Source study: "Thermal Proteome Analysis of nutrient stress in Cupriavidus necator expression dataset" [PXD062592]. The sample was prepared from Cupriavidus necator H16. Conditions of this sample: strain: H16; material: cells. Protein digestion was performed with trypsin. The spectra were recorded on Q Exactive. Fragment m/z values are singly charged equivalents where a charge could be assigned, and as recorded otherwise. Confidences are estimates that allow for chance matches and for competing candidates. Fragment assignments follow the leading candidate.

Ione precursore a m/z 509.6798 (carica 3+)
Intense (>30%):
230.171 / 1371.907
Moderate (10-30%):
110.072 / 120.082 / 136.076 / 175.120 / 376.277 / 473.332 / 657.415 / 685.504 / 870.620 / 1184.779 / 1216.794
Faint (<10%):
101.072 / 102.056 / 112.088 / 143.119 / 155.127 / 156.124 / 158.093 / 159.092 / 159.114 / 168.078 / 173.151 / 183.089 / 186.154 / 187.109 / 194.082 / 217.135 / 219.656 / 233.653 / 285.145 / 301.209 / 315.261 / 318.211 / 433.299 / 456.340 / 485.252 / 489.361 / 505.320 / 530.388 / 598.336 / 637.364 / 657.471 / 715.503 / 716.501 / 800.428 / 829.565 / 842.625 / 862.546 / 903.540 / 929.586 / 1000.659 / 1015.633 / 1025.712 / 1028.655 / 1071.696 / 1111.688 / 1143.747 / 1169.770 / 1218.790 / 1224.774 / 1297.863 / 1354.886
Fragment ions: 376.277 (y_1 +K(tmt)); 473.332 (y_2 +P); 657.415 (y_4 +PS); 1071.696 (y_6 +GK(tmt)); 1184.779 (y_7 +L); 456.340 (b_2 +(tmt)-LL); 870.620 (b_4 +GK(tmt)); 315.261 (a_1); 842.625 (a_4); 230.171 (intact tag)
Top hit: (tmt)-LLGK(tmt)PSPK(tmt) - fairly confident, 95%
Elemental formula: C63[13C]12H130N13[15N]3O16
Monoisotopic mass: 1526.0164 Da
Precursor mass error: +0.7 ppm
Explained intensity: 31%
Bonds covered: 5 of 7
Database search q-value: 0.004
Protein match: Poly(A) polymerase I (pcnB, Q0K765)
Position in protein: 9-16
Taxon: Cupriavidus necator
Residues whose order the peaks leave open: G3-K4, P5-S6